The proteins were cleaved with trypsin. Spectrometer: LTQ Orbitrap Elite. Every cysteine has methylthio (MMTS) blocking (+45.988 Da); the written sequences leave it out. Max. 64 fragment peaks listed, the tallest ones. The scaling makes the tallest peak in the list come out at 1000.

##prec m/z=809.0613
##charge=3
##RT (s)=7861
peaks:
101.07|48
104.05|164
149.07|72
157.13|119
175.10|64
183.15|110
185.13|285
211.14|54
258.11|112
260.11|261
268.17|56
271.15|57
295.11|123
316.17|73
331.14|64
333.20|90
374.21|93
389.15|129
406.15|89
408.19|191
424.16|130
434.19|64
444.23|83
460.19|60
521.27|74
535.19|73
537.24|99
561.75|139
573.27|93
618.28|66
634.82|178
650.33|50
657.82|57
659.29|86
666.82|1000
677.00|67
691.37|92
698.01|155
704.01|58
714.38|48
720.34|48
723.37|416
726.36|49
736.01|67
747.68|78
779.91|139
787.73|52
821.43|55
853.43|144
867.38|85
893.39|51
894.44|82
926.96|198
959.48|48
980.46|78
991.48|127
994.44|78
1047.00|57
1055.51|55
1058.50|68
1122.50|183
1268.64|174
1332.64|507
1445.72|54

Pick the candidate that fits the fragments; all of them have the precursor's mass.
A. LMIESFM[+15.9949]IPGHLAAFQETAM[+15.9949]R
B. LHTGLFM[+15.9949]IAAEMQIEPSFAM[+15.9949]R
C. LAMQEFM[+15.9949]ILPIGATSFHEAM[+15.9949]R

Result: C, LAMQEFM[+15.9949]ILPIGATSFHEAM[+15.9949]R. Matched ions (b and y): 0 for A, 0 for B and 20 for C.

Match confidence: 99%
Annotation: 101.07 is immonium Q | 104.05 is immonium M | 157.13 is a2 | 183.15 is internal-LP-CO | 185.13 is b2 | 211.14 is internal-LP | 258.11 is internal-QE | 260.11 is internal-MQ | 268.17 is internal-PIG | 295.11 is internal-FM[+15.9949] | 316.17 is b3 | 331.14 is internal-AMQ | 374.21 is internal-M[+15.9949]IL | 389.15 is internal-MQE | 408.19 is internal-FM[+15.9949]I | 444.23 is b4 | 537.24 is internal-EFM[+15.9949]I | 561.75 is y10++ | 573.27 is b5 | 634.82 is y12-CH4SO++ | 657.82 is y12-H2O++ | 659.29 is y5 | 666.82 is y12++ | 704.01 is y18+++ | 720.34 is b6 | 723.37 is y13++ | 779.91 is y14++ | 787.73 is precursor-CH4SO+++ | 821.43 is y15-CH4SO++ | 853.43 is y15++ | 867.38 is b7 | 926.96 is y16++ | 959.48 is y17-CH4SO++ | 980.46 is b8 | 991.48 is y17++ | 994.44 is y8 | 1047.00 is y18-NH3++ | 1055.51 is y18++ | 1058.50 is y10-CH4SO | 1122.50 is y10 | 1268.64 is y12-CH4SO | 1332.64 is y12 | 1445.72 is y13